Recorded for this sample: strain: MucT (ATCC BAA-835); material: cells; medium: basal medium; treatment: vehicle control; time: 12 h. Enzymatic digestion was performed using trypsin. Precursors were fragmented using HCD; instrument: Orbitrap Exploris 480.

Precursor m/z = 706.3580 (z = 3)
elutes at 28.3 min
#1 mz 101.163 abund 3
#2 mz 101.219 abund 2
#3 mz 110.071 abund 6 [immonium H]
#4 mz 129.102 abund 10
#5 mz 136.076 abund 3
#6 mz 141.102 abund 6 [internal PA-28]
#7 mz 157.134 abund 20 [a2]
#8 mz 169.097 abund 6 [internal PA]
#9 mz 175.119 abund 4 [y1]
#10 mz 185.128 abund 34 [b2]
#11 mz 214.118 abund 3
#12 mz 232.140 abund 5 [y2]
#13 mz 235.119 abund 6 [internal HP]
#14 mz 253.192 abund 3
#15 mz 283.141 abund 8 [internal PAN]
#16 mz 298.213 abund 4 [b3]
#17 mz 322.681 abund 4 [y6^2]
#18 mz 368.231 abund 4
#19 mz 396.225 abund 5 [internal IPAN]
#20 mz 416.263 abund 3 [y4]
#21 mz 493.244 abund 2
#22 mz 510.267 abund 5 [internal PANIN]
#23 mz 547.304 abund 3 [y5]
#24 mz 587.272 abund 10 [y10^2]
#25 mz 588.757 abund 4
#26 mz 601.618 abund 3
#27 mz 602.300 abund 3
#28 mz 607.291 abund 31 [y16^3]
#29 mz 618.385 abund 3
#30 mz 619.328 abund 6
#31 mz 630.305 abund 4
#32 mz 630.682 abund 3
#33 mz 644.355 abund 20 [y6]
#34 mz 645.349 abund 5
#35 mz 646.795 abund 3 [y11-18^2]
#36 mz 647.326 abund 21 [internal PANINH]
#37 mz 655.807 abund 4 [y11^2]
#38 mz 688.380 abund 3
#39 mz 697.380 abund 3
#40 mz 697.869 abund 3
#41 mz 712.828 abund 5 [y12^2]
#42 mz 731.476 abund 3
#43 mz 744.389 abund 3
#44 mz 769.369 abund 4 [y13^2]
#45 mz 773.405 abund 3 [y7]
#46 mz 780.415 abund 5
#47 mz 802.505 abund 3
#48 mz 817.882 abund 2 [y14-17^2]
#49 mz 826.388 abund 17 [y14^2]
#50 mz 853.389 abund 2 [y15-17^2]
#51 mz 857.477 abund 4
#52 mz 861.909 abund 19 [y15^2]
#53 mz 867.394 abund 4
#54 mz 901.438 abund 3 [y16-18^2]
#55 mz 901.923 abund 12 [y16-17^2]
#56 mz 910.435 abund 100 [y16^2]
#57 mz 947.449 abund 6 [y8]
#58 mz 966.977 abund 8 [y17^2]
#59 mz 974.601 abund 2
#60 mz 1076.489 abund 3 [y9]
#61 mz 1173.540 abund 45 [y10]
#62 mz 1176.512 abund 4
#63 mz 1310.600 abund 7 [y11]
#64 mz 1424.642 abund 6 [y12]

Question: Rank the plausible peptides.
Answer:
1. ALIPANINHPEC[Propionamide]EPMAIGR: high, 90%